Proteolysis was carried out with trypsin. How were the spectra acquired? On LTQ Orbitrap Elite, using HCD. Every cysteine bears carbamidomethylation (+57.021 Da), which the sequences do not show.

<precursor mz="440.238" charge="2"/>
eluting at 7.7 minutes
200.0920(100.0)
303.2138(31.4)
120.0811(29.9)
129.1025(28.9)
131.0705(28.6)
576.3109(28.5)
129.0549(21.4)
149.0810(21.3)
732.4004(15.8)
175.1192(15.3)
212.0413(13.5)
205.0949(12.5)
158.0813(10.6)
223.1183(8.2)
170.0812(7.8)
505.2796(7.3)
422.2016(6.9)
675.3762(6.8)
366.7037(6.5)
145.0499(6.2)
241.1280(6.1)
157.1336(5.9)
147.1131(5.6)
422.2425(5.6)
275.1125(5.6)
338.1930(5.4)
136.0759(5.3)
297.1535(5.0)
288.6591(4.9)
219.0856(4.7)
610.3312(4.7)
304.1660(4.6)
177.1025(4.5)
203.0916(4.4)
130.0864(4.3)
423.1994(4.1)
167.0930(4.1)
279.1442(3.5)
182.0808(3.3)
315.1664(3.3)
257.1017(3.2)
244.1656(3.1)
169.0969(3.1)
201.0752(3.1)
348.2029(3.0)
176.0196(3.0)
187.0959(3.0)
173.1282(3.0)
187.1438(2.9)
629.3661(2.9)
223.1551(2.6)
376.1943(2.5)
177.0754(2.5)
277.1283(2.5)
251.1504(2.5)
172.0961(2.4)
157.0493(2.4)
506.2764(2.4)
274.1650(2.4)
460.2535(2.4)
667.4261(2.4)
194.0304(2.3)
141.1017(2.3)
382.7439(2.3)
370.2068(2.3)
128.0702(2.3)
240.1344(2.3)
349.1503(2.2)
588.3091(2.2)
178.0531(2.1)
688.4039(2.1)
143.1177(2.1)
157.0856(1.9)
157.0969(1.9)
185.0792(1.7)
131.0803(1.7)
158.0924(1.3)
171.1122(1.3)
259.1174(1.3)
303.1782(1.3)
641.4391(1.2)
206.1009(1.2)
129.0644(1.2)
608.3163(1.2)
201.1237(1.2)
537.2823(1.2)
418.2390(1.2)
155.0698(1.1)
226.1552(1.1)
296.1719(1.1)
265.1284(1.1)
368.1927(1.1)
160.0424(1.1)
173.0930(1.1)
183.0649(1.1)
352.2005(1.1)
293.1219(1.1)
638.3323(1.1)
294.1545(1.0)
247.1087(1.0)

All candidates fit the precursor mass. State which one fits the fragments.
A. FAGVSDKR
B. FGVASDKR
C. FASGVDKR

B. b and y ions that find a matching peak: 6 for A, 11 for B and 5 for C.

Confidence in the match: 0.99
What each peak is:
120.0811	immonium F
158.0924	y1-NH3
175.1192	y1
177.1025	a2
205.0949	b2
206.1009	b2 13C
288.6591	y5++
303.2138	y2
304.1660	b3
315.1664	internal-GVAS
338.1930	y6++
366.7037	y7++
418.2390	y3
576.3109	y5
675.3762	y6
732.4004	y7